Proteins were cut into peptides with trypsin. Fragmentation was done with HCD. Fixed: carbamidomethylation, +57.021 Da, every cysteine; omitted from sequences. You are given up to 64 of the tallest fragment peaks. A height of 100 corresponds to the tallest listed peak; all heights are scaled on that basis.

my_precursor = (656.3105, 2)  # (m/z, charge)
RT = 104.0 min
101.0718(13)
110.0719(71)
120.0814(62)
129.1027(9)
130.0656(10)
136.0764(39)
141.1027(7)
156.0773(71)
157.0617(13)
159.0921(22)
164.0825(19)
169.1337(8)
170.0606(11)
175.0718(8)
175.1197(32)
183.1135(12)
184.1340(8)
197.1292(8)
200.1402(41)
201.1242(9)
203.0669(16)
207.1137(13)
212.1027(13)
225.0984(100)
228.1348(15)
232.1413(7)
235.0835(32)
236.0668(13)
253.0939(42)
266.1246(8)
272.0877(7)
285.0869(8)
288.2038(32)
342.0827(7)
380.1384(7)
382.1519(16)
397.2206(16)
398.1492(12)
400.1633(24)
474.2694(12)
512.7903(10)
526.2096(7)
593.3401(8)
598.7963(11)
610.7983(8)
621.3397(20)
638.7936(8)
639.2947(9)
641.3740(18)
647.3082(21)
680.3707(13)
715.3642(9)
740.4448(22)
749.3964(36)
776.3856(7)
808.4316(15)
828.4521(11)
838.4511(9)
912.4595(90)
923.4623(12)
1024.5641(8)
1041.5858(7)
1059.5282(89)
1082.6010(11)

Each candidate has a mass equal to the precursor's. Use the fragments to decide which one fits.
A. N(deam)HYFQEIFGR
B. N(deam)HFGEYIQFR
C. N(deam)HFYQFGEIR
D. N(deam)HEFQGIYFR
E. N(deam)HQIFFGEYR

C

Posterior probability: 0.99
Ions assigned: 101.07 imm. Q | 110.07 imm. H | 120.08 imm. F | 136.08 imm. Y | 175.12 y1 | 225.10 a2 | 235.08 b2-H2O | 236.07 b2-NH3 | 253.09 b2 | 288.20 y2 | 382.15 b3-H2O | 400.16 b3 | 474.27 y4 | 598.80 y9^2+ | 621.34 y5 | 647.31 prec-H2O^2+ | 749.40 y6 | 912.46 y7 | 1059.53 y8